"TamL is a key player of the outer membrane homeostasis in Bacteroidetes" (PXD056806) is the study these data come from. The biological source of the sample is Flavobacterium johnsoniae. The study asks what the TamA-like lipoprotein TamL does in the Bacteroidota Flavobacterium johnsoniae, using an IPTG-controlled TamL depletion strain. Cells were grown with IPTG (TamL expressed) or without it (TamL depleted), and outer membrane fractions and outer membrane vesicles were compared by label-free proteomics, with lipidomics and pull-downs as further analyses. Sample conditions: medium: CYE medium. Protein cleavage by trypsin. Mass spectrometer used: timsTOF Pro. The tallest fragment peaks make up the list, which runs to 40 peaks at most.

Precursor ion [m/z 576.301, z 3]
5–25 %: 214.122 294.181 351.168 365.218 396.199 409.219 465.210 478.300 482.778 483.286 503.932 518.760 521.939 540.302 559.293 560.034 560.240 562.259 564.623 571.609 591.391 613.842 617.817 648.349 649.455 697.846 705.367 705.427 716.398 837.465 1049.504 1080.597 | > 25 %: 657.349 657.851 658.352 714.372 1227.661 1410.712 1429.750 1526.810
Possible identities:
1) EAVNSFDKMNILAFK, almost certain, 99%
Mods: none
Matched intensity: 62%
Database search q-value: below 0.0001
Observed mass: 1725.881 Da
Fragment ions:
294.181: y(2)
365.218: y(3)
478.300: y(4)
591.391: y(5)
705.427: y(6)
482.778: y(8)^2
540.302: y(9)^2
613.842: y(10)^2
657.349: y(11)^2
714.372: y(12)^2
1526.810: y(13)
648.349: y(11)-H2O^2
1410.712: y(12)-NH3
705.367: y(12)-H2O^2
560.240: b(10)-NH3^2
657.851: y(11)^2 iso1
658.352: y(11)^2 iso2